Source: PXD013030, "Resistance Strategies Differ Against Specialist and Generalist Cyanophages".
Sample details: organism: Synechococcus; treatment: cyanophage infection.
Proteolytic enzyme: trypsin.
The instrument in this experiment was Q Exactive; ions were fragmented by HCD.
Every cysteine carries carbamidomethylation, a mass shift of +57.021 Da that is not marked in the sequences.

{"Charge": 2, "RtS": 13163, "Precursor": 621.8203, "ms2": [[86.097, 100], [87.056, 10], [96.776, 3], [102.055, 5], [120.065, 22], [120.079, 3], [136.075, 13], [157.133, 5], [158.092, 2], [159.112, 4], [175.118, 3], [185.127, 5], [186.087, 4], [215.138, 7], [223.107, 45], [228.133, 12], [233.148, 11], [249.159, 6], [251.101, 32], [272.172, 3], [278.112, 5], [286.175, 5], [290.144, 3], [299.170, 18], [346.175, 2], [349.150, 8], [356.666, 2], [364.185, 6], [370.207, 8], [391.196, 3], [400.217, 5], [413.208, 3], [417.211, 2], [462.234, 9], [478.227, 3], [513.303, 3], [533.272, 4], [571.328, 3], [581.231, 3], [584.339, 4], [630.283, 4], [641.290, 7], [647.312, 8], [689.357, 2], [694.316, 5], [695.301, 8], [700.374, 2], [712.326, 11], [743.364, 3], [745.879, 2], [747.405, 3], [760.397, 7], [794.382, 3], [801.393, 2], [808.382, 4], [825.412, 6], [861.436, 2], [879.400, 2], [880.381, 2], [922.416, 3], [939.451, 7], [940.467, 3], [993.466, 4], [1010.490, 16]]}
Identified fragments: y1 +T = 120.07, y2 +L = 233.15, b2 +SY = 251.10, b3 +I = 364.19, b4 +N = 478.23, b5 +Y = 641.29, b6 +A = 712.33, b7 +I = 825.41, b8 +N = 939.45, b9 +A = 1010.49, y1-H2O = 102.06, y2-H2O = 215.14, y3-H2O = 286.18, y4-H2O = 400.22, y5-H2O = 513.30, y6-H2O = 584.34, y7-H2O = 747.41, y8-H2O = 861.44, b3-H2O = 346.18, b6-H2O = 694.32, b6-NH3 = 695.30, b7-NH3 = 808.38, b9-NH3 = 993.47, a2 = 223.11, internal AI-CO = 157.13, internal NA-CO = 158.09, internal AI = 185.13, internal NA = 186.09, internal IN = 228.13, internal NY = 278.11, internal AIN = 299.17, internal NYA = 349.15, internal AINA = 370.21, internal YIN = 391.20, internal INYA = 462.23, L/I immonium = 86.10, N immonium = 87.06, Y immonium = 136.08
Matches:
#1 SYINYAINALT (confident, 99%)
PTMs: none; Monoisotopic mass: 1241.6292 Da; Mass error: -2.5 ppm; Backbone bonds with an ion: 9 of 10; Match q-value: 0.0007; Neutral mass: 1241.626 Da; Peptide ends: one end was not made by the enzyme